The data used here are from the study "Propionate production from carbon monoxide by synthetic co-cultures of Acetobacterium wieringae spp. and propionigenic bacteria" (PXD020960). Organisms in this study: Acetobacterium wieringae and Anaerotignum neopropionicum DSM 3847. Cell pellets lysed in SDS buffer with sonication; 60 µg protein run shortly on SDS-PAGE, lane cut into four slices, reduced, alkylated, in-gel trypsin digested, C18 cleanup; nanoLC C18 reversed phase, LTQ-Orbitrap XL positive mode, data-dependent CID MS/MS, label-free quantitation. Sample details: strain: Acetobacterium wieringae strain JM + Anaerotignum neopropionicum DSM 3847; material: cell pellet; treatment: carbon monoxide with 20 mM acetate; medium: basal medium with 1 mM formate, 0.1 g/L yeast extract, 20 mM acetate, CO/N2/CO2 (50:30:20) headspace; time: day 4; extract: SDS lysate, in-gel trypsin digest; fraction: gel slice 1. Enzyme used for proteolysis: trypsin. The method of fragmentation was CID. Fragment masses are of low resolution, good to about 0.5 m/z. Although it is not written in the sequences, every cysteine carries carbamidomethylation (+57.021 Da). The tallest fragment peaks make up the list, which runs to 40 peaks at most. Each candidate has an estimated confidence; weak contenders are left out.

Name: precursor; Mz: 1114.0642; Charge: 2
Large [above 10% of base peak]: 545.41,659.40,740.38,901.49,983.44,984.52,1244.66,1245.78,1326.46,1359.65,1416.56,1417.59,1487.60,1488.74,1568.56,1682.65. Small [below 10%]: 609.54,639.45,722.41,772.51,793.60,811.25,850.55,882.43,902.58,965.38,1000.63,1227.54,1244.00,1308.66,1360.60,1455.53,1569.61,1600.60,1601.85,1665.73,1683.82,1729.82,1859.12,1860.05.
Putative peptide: TPGIEEIAGDPFVEINPETAK
Probability: 99%
Runners-up: -
Modified residues: none
Calculated mass: 2226.1056 Da
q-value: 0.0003
Protein match: Formate dehydrogenase subunit alpha (fdhF, A0A1F2PKE7)
Location: 800-820
Protein's organism: Acetobacterium wieringae
Measured neutral mass: 2226.114 Da
Fragment matches: 545.41 y5, 659.40 y6, 722.41 b7-H2O, 740.38 b7, 772.51 y7, 793.60 b8-H2O, 811.25 b8, 850.55 b9-H2O, 901.49 y8, 902.58 y8 iso1, 965.38 b10-H2O, 983.44 b10, 984.52 b10 iso1, 1000.63 y9, 1244.66 y11, 1245.78 y11 iso1, 1308.66 b13-H2O, 1326.46 b13, 1359.65 y12, 1360.60 y12 iso1, 1416.56 y13, 1417.59 y13 iso1, 1455.53 b14, 1487.60 y14, 1488.74 y14 iso1, 1568.56 b15, 1569.61 b15 iso1, 1600.60 y15, 1665.73 b16-NH3, 1682.65 b16, 1683.82 b16 iso1, 1729.82 y16, 1859.12 y17, 1860.05 y17 iso1